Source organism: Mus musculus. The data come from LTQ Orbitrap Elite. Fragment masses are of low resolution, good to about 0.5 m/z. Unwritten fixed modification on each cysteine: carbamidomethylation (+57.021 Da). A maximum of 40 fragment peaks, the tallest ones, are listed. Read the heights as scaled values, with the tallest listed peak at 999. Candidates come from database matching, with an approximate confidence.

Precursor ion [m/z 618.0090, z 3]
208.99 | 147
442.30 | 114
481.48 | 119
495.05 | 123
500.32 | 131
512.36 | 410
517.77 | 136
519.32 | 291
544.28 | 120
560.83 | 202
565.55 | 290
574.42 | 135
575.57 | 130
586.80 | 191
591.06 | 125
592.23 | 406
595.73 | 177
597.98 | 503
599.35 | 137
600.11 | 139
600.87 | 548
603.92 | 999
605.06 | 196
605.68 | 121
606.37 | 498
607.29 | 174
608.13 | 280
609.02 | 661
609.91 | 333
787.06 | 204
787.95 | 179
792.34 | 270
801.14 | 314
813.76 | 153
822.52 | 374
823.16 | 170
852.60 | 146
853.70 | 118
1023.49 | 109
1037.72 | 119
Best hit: no peptide assigned